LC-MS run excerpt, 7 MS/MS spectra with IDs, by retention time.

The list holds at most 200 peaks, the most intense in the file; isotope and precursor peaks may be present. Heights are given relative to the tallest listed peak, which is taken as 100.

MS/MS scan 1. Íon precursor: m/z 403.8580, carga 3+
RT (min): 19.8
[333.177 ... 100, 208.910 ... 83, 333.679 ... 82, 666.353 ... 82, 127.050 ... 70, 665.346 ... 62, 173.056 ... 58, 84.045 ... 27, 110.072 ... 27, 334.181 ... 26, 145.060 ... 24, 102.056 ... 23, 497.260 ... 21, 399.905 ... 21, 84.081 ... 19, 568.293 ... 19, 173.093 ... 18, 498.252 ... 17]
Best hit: GDEAATPANHAR [probable]
Molecular formula: C48H76N18O19 | Error: -1.0 ppm | Protein: Arginine--tRNA ligase (argS, A0A9R0P5A8)
Peak labels: 84.045 imm E-H2O | 102.056 imm E | 110.072 imm H | 145.060 a2 | 173.056 b2 | 173.093 internal AT | 333.177 y6^2 | 333.679 y6^2+i | 334.181 y6^2+2i | 497.260 y4 | 568.293 y5 | 665.346 y6

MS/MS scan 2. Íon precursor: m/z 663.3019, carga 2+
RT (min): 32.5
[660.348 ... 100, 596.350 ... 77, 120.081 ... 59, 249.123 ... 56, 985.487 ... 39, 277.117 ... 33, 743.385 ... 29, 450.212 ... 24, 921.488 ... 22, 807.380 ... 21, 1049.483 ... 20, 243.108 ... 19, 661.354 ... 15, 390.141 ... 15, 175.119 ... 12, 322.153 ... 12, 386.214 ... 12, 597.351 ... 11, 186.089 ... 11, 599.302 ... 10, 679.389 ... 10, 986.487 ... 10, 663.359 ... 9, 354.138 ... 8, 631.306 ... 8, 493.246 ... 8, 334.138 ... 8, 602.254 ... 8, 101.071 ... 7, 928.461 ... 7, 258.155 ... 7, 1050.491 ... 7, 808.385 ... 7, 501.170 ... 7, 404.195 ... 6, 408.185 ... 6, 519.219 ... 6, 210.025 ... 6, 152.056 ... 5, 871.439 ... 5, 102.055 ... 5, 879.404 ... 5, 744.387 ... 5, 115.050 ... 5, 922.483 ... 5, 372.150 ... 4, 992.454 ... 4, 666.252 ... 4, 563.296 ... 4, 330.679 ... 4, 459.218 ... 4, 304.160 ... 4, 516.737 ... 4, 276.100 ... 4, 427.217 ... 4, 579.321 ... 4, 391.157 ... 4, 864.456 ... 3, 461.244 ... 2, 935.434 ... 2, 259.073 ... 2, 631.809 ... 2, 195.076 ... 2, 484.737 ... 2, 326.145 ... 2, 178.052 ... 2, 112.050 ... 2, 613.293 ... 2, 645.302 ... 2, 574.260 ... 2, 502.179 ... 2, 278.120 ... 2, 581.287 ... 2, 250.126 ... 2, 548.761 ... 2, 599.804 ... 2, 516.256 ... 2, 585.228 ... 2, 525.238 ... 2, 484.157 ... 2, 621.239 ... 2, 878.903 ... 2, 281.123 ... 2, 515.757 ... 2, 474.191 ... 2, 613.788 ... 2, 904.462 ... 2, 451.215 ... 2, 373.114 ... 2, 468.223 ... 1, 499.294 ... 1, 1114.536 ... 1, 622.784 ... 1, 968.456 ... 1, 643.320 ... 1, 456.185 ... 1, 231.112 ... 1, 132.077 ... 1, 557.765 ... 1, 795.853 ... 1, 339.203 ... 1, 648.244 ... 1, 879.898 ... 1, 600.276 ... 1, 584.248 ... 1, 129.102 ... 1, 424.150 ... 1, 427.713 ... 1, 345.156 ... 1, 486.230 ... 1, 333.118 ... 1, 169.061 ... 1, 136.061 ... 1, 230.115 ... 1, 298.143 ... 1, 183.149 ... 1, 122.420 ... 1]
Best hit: FEGGQM(+15.99)PIQM(+15.99)R [confident]
Molecular formula: C55H88N16O18S2 | Error: -0.9 ppm | Protein: Large ribosomal subunit protein uL15 (rplO, A0A9R0NRC2)
Peak labels: 101.071 imm Q | 102.055 imm E | 115.050 internal GG | 120.081 imm F | 175.119 y1 | 243.108 internal GGQ | 249.123 a2 | 250.126 a2+i | 258.155 y2-CH4SO | 276.100 internal QM(+15.99) | 277.117 b2 | 278.120 b2+i | 322.153 y2 | 330.679 y5^2 | 333.118 internal GQM(+15.99) | 334.138 b3 | 339.203 internal PIQ | 372.150 internal EGGQ | 386.214 y3-CH4SO | 390.141 internal GGQM(+15.99) | 391.157 b4 | 404.195 y6^2 | 450.212 y3 | 451.215 y3+i | 468.223 y7^2 | 493.246 y9-CH4SO^2 | 499.294 y4-CH4SO | 516.737 y9-NH3^2 | 519.219 b5 | 525.238 y9^2 | 563.296 y4 | 596.350 y5-CH4SO | 597.351 y5-CH4SO+i | 602.254 b6-CH4SO | 643.320 y5-NH3 | 648.244 b6-H2O | 660.348 y5 | 661.354 y5+i | 666.252 b6 | 743.385 y6-CH4SO | 744.387 y6-CH4SO+i | 807.380 y6 | 808.385 y6+i | 871.439 y7-CH4SO | 928.461 y8-CH4SO | 935.434 y7 | 985.487 y9-CH4SO | 986.487 y9-CH4SO+i | 992.454 y8 | 1049.483 y9 | 1050.491 y9+i

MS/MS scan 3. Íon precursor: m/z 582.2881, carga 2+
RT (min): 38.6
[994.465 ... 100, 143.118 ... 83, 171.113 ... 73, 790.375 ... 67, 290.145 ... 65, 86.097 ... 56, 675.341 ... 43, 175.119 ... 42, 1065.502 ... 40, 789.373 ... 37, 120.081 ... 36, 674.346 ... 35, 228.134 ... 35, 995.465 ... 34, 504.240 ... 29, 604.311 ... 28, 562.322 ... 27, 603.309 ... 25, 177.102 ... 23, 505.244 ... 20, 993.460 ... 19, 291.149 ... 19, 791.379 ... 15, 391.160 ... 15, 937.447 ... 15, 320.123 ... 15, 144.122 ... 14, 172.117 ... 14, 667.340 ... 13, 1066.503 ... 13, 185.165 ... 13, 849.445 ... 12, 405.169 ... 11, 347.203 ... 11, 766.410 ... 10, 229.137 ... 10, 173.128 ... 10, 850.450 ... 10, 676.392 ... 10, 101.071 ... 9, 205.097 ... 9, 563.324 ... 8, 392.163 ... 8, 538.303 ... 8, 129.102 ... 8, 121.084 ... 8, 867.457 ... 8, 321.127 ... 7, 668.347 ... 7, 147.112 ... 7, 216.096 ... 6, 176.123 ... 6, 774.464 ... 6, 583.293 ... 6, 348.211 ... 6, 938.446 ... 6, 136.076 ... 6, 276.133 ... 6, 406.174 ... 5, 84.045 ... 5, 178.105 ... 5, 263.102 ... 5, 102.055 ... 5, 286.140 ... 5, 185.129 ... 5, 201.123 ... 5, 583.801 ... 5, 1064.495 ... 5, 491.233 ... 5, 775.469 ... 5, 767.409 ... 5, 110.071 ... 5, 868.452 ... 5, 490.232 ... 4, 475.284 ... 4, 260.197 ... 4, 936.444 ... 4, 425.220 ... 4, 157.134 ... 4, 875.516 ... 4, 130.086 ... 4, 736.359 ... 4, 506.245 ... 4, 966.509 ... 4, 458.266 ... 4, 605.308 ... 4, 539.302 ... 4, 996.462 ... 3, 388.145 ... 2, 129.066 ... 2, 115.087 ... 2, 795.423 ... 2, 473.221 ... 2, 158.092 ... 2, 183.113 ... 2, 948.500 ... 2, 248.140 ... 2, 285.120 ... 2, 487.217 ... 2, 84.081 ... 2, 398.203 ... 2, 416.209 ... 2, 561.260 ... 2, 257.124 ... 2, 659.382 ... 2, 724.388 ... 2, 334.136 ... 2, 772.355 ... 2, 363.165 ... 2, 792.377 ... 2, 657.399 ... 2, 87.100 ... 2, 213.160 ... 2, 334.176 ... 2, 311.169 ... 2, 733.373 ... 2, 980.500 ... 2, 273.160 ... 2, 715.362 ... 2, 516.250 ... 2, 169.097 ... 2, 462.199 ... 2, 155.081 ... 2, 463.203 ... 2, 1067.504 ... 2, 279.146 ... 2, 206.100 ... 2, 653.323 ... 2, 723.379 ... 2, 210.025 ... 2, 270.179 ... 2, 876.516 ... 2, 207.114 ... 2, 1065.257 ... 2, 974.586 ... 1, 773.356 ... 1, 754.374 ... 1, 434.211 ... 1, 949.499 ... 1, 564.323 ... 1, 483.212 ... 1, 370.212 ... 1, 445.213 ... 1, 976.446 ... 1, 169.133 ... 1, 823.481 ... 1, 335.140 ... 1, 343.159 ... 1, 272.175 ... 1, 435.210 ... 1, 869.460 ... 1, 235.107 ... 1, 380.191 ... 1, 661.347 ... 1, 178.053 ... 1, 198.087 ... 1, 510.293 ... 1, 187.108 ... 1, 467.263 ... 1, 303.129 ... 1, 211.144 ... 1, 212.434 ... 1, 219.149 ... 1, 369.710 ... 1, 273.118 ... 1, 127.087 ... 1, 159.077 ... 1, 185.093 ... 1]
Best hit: VAGFDAVVDDR [confident]
Molecular formula: C50H78N14O18 | Error: -0.2 ppm | Protein: Aminomethyltransferase (gcvT, A0A9R0U761)
Peak labels: 101.071 internal AG-CO | 120.081 imm F | 121.084 imm F+i | 129.066 internal AG | 143.118 a2 | 144.122 a2+i | 158.092 y1-NH3 | 171.113 b2 | 172.117 b2+i | 175.119 y1 | 176.123 y1+i | 177.102 internal GF-CO | 178.105 internal GF-CO+i | 205.097 internal GF | 206.100 internal GF+i | 228.134 b3 | 229.137 b3+i | 235.107 internal FD-CO | 263.102 internal FD | 270.179 internal AVV | 273.118 y2-NH3 | 276.133 internal AGF | 286.140 internal DAV | 290.145 y2 | 291.149 y2+i | 320.123 internal GFD | 321.127 internal GFD+i | 388.145 y3-NH3 | 391.160 internal AGFD | 392.163 internal AGFD+i | 405.169 y3 | 406.174 y3+i | 487.217 y4-NH3 | 490.232 b5 | 504.240 y4 | 505.244 y4+i | 506.245 y4+2i | 603.309 y5 | 674.346 y6 | 789.373 y7 | 936.444 y8 | 993.460 y9 | 1064.495 y10

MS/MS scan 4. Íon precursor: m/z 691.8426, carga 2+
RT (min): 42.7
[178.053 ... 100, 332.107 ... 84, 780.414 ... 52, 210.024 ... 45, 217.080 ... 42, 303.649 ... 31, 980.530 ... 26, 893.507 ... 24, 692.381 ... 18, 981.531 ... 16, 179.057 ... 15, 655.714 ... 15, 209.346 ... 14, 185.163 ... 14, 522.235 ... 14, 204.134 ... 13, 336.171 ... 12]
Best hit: TDDASLATAFSVGK [probable]
Molecular formula: C59H95N15O23 | Error: -1.4 ppm | Protein: 3-hydroxyacyl-CoA dehydrogenase (RAM_13365, A0A9R0NV08)
Peak labels: 204.134 y2 | 217.080 b2 | 332.107 b3 | 780.414 y8 | 893.507 y9 | 980.530 y10 | 981.531 y10+i

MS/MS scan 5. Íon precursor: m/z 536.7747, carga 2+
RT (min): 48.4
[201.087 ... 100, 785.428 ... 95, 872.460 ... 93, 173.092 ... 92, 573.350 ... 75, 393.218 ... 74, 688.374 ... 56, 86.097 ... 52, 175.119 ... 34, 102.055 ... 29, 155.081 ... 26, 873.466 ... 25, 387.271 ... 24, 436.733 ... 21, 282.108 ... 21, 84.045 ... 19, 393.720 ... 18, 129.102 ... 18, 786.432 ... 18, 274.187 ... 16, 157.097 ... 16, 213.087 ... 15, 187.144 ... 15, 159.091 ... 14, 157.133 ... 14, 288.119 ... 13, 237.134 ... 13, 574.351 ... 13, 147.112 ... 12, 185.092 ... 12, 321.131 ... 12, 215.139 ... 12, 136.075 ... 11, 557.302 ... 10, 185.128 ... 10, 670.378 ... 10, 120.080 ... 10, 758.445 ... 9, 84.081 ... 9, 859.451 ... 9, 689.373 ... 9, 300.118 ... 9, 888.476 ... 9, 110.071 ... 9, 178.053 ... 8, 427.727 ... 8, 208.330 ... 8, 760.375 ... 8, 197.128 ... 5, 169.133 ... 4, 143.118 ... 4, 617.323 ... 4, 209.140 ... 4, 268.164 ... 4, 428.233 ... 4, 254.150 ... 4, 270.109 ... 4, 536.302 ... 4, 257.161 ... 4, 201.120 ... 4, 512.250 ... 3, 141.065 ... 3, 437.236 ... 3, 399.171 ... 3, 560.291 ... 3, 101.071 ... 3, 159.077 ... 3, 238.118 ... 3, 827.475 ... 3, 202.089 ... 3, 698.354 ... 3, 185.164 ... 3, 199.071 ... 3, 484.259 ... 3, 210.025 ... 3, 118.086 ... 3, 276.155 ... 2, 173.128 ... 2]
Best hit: AESPDWLVR [confident]
Molecular formula: C48H73N13O15 | Error: -0.1 ppm | Protein: Uncharacterized protein (RAM_32785, A0A9R0UBT2)
Peak labels: 84.045 imm E-H2O | 86.097 imm L/I | 102.055 imm E | 157.097 internal SP-CO | 159.091 imm W | 173.092 a2 | 175.119 y1 | 185.092 internal SP | 201.087 b2 | 202.089 b2+i | 213.087 internal PD | 257.161 y2-NH3 | 270.109 b3-H2O | 274.187 y2 | 282.108 internal SPD-H2O | 288.119 b3 | 300.118 internal SPD | 387.271 y3 | 393.218 y6^2 | 393.720 y6^2+i | 427.727 y7-H2O^2 | 436.733 y7^2 | 437.236 y7^2+i | 512.250 internal PDWL | 573.350 y4 | 574.351 y4+i | 688.374 y5 | 689.373 y5+i | 785.428 y6 | 786.432 y6+i | 872.460 y7 | 873.466 y7+i

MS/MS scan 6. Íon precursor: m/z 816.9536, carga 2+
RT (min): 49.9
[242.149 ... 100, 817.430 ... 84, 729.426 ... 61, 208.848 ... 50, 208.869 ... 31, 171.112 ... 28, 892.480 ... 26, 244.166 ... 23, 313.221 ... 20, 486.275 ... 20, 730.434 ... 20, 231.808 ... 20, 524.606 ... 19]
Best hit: IGAVTAEVYPFLQPK [probable]
Molecular formula: C78H121N17O21 | Error: +0.2 ppm | Protein: Benzoate-CoA ligase (RAM_35745, A0A9R0P3P3)
Peak labels: 171.112 b2 | 242.149 b3 | 244.166 y2 | 729.426 y6 | 730.434 y6+i

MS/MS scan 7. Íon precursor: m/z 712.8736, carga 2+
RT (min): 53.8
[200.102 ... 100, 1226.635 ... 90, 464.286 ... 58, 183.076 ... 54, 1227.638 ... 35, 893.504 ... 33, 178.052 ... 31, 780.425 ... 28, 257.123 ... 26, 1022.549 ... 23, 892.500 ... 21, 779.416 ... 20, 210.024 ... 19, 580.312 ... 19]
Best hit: AQGFEISLDGFLK [probable]
Molecular formula: C66H101N15O20 | Error: -1.5 ppm | Protein: Peptidase/hydrolase (RAM_25245, A0A9R0NZG3)
Peak labels: 183.076 b2-NH3 | 200.102 b2 | 257.123 b3 | 464.286 y4 | 779.416 y7 | 892.500 y8

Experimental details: Taxonomy: Amycolatopsis mediterranei S699. Peptides were produced with trypsin as the protease. The mass spectrometer was Q Exactive.